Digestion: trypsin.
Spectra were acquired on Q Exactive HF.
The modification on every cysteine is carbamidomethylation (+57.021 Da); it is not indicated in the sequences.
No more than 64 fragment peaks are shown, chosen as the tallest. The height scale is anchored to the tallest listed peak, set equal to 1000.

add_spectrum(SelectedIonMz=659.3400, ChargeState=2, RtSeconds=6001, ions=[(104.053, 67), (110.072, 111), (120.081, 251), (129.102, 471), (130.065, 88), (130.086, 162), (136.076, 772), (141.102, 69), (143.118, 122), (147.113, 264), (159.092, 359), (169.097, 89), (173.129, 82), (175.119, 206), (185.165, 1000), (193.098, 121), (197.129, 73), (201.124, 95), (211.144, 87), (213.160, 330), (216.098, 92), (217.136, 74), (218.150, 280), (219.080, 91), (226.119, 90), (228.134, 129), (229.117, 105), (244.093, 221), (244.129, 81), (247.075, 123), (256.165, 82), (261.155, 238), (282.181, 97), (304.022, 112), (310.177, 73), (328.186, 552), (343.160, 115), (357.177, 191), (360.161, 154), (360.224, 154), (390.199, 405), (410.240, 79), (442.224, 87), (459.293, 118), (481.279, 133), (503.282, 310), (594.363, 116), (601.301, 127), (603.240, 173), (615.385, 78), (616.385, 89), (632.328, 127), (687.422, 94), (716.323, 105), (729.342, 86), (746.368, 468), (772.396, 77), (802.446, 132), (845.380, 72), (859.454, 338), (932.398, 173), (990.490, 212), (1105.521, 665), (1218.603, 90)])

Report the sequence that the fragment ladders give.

Taking the precursor at m/z 659.3400 with its charge of 2+, we get a neutral mass of 1316.665 Da.

y series from the C-terminal end, starting value H2O + H+ (19.018):
y1 147.113: +128.095 = K
y2 218.150: +71.037 = A
y4 390.199: +172.049 = perhaps D + G (order unknown)
y5 503.282: +113.083 = L/I
y6 632.328: +129.046 = E
y7 746.368: +114.040 = N
y8 859.454: +113.086 = L/I
y9 990.490: +131.036 = M
y10 1105.521: +115.031 = D
y11 1218.603: +113.082 = L/I
Step from the last y ion to MH+: 99.07 = V

From a start of one proton (1.007), the b ions read from the N-terminal end:
b2 213.160: +212.153 = perhaps L/I + V (order unknown)
b3 328.186: +115.026 = D

Combined: VLDMLNEL[gap 172.049]AK. These steps give only the mass of each gap. Mass does not tell L from I, so L stands for either.

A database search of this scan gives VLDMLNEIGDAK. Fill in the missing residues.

- GD: calculated 172.048, observed 172.049
Calculated mass 1316.665 Da; observed 1316.665 Da.

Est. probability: 0.99
Explained peaks: imm. M (104.053); y1-H2O (129.102); y1-NH3 (130.086); y1 (147.113); a2 (185.165); y2-NH3 (201.124); b2 (213.160); internal NE-CO (216.098); y2 (218.150); internal DM-CO (219.080); internal LN (228.134); internal LD (229.117); internal NE (244.093); internal DM (247.075); b3-H2O (310.177); b3 (328.186); internal LNE (357.177); internal LDM (360.161); y4 (390.199); y5 (503.282); y6 (632.328); y7-NH3 (729.342); y7 (746.368); y8 (859.454); y9 (990.490); y10 (1105.521); y11 (1218.603)
Probable co-eluting peptide: APLAQIATNAGYDAGVVVNK [z=3] - b2 (169.097); y2 (261.155); b3 (282.181); y3 (360.224); y4 (459.293); b5 (481.279); b6 (594.363); y6 (615.385)